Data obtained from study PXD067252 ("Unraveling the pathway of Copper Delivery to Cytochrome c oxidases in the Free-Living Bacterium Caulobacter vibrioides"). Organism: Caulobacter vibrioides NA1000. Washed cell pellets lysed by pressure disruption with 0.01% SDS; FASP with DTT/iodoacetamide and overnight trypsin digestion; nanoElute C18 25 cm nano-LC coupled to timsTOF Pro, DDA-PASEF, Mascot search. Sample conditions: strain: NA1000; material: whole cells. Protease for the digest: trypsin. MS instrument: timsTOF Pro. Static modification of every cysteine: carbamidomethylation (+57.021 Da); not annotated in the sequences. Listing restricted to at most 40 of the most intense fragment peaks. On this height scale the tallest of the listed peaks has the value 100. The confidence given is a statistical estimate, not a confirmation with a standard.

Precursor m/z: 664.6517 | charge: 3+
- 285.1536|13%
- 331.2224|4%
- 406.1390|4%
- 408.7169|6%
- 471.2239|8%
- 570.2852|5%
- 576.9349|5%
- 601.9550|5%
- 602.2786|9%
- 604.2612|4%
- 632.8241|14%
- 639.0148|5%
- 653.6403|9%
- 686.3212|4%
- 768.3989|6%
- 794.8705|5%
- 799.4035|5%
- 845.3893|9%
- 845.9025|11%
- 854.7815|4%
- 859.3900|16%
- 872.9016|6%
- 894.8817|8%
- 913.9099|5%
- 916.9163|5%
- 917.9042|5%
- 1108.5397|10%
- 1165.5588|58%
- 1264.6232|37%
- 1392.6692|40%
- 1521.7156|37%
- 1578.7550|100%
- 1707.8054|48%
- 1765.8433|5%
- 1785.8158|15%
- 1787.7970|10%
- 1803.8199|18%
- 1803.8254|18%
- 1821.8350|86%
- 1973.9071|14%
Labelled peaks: 331.22 (y2), 408.72 (y6²⁺), 1108.54 (y8), 1165.56 (y9), 1264.62 (y10), 632.82 (y10²⁺), 1392.67 (y11), 1521.72 (y12), 1578.76 (y13), 1707.81 (y14), 1821.84 (y15), 285.15 (b3), 471.22 (b5), 686.32 (y5-NH3), 799.40 (y6-NH3), 845.39 (y14-H2O²⁺), 845.90 (y14-NH3²⁺), 1803.83 (y15-H2O)
Proposed peptide: GLNEGQ[Deamidated]QVGYELEQDRR (uncertain); else GLNEGQQ[Deamidated]VGYELEQDRR (outside chance); else GLNEGQQVGYELEQDRR picked at isotope +1 (outside chance)
From protein: Cold shock protein (cspC, D9HP82)
Position in protein: 148-164
Organism: Caulobacter vibrioides